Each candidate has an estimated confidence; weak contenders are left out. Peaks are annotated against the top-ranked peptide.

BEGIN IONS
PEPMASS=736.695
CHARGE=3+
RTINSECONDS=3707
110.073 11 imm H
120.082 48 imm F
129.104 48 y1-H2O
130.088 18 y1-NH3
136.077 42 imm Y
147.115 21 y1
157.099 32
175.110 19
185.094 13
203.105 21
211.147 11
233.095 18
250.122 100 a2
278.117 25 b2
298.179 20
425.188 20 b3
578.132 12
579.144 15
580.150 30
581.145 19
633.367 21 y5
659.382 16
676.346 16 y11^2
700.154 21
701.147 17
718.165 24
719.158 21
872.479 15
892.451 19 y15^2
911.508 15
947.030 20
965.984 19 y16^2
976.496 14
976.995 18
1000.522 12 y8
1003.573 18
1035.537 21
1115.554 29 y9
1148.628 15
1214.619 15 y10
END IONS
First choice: NYFFADVHVN[+0.9840]GFYPEFLK, probable, 90%
Mods: deamidation on N10
Chemical formula: C109H142N22O28
Monoisotopic mass: 2207.0364 Da
Share of listed intensity explained: 51%
Bonds covered: 8 of 17
Residues whose order the peaks leave open: N1-Y2, F4-V7, G11-Y13, P14-L17

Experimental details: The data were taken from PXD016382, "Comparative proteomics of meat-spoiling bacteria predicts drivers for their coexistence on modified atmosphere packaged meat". Sample conditions: material: bacterial cells; medium: meat simulation medium; time: exponential growth phase. The digestion used trypsin. Fragmentation: HCD; instrument: Q Exactive HF-X.